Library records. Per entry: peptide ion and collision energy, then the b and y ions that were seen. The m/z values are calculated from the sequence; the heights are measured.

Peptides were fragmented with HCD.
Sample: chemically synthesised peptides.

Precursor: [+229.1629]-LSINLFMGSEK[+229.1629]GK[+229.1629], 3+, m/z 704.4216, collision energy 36
```text
343.254	74% [b1]
376.276	31% [y1]
395.781	37% [y3^2]
430.286	37% [b2]
433.297	37% [y2]
460.302	14% [y4^2]
503.818	20% [y5^2]
532.329	49% [y6^2]
543.370	26% [b3]
597.849	29% [y7^2]
657.413	49% [b4]
671.384	51% [y8^2]
727.926	34% [y9^2]
770.497	51% [b5]
784.947	54% [y10^2]
839.984	17% [b11^2]
841.489	23% [y11^2]
885.005	100% [y12^2]
917.566	31% [b6]
919.598	17% [y4]
1063.651	23% [y6]
1194.692	14% [y7]
1341.760	14% [y8]
```

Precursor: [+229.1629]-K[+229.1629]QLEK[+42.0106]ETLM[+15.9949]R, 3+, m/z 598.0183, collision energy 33
```text
175.119	66% [y1]
294.218	39% [b1^2]
322.154	4% [y2]
358.247	49% [b2^2]
414.789	49% [b3^2]
435.238	4% [y3]
479.310	78% [b4^2]
536.286	17% [y4]
564.363	63% [b5^2]
587.428	9% [b1]
628.884	100% [b6^2]
679.408	86% [b7^2]
715.487	3% [b2]
735.950	51% [b8^2]
809.468	19% [b9^2]
835.434	11% [y6]
964.477	8% [y7]
1205.620	4% [y9]
```

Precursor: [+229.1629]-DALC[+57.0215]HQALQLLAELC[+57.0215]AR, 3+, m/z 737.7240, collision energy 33
```text
175.119	4% [y1]
246.156	2% [y2]
345.197	2% [b1]
406.187	4% [y3]
413.708	19% [b5^2]
416.234	1% [b2]
477.737	89% [b6^2]
513.255	100% [b7^2]
519.271	8% [y4]
529.318	8% [b3]
569.797	40% [b8^2]
633.827	63% [b9^2]
648.313	14% [y5]
689.349	24% [b4]
690.369	36% [b10^2]
719.350	33% [y6]
746.911	7% [b11^2]
761.912	2% [y13^2]
782.429	5% [b12^2]
826.408	16% [b5]
832.435	35% [y7]
846.951	4% [b13^2]
945.519	25% [y8]
954.466	2% [b6]
1025.504	2% [b7]
1073.577	27% [y9]
1138.588	1% [b8]
1186.661	15% [y10]
1257.698	15% [y11]
1385.757	2% [y12]
```

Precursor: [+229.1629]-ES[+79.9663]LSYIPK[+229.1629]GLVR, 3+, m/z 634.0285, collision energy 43
```text
175.119	100% [y1]
274.187	10% [y2]
359.213	46% [b1]
387.271	8% [y3]
444.293	17% [y4]
449.805	38% [y6^2]
506.347	11% [y7^2]
526.211	6% [b2]
587.879	6% [y8^2]
631.395	10% [y9^2]
639.295	2% [b3]
687.937	6% [y10^2]
726.327	2% [b4]
801.551	4% [y5]
898.604	51% [y6]
1011.688	7% [y7]
1174.751	6% [y8]
1261.783	8% [y9]
```

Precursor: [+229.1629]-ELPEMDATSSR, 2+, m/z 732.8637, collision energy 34
```text
175.119	23% [y1]
262.151	6% [y2]
349.183	5% [y3]
359.213	100% [b1]
450.231	4% [y4]
472.297	76% [b2]
497.219	4% [y9^2]
521.268	100% [y5]
553.761	1% [y10^2]
569.350	2% [b3]
636.295	5% [y6]
698.392	26% [b4]
767.335	16% [y7]
829.433	6% [b5]
896.378	4% [y8]
944.460	37% [b6]
993.431	49% [y9]
1015.497	8% [b7]
1106.515	17% [y10]
1116.544	5% [b8]
1203.576	2% [b9]
1290.609	3% [b10]
```

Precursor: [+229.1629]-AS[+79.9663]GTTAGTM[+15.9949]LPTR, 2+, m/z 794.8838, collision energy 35
```text
175.119	76% [y1]
276.167	5% [y2]
301.207	100% [b1]
373.219	60% [y3]
468.206	24% [b2]
486.303	27% [y4]
525.227	4% [b3]
626.275	5% [b4]
633.339	3% [y5]
791.408	10% [y7]
855.381	4% [b7]
862.445	8% [y8]
963.493	9% [y9]
1064.541	4% [y10]
1121.562	19% [y11]
```

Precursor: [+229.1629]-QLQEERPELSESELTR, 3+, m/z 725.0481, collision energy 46
```text
175.119	100% [y1]
276.167	21% [y2]
389.251	44% [y3]
507.283	48% [b6^2]
518.293	8% [y4]
555.809	22% [b7^2]
605.325	40% [y5]
620.330	33% [b8^2]
676.872	6% [b9^2]
720.388	3% [b10^2]
734.368	12% [y6]
821.400	39% [y7]
828.426	7% [b12^2]
934.484	22% [y8]
1013.558	13% [b6]
1063.527	10% [y9]
1160.579	14% [y10]
1239.653	5% [b8]
```

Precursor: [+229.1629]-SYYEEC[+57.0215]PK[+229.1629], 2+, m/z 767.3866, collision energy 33
```text
317.202	51% [b1]
376.276	16% [y1]
473.328	100% [y2]
480.266	37% [b2]
633.359	34% [y3]
643.329	20% [b3]
762.402	26% [y4]
772.371	31% [b4]
891.444	15% [y5]
901.414	25% [b5]
1054.508	14% [y6]
1061.445	21% [b6]
1217.571	9% [y7]
```